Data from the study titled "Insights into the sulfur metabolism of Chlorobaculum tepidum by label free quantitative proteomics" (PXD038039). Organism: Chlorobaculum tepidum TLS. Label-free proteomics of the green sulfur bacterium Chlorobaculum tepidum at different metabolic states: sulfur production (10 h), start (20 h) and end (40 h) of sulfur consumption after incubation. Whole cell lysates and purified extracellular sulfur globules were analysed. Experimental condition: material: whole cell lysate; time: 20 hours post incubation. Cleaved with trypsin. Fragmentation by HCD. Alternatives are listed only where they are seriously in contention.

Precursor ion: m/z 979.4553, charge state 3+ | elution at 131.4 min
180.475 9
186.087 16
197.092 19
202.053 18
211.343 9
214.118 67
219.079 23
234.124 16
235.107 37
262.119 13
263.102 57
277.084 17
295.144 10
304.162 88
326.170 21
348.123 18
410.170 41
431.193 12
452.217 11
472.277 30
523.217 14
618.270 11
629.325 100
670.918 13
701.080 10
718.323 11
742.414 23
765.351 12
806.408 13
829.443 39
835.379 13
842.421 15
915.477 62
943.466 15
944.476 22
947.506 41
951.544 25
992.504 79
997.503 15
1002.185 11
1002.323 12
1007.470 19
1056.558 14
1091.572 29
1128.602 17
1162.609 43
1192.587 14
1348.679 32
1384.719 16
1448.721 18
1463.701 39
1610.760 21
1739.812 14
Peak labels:
| m/z | ion |
|---|---|
| 304.162 | y2 |
| 326.170 | internal PID |
| 348.123 | internal AM(+15.99)E |
| 629.325 | y5 |
| 742.414 | y6 |
| 829.443 | y7 |
| 992.504 | y8 |
| 1091.572 | y9 |
| 1162.609 | y10 |
| 1348.679 | y12 |
| 1463.701 | y13 |
| 1610.760 | y14 |
| 1739.812 | y15 |
Match: ITTDGATYRAM(+15.99)EFDGEAVYSLPIDER - 90%
Modifications: oxidation on M11 | Molecular formula: C127H194N32O46S | Calculated monoisotopic mass: 2935.3546 Da | Error: -3.6 ppm | Bond coverage: 11 of 25 | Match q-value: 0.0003 | Source protein: 3-isopropylmalate dehydratase, large subunit, putative (CT0614, Q8KER8) | Protein's organism: Chlorobaculum tepidum | Measured neutral mass: 2935.344 Da | Peptide ends: one end was not made by the enzyme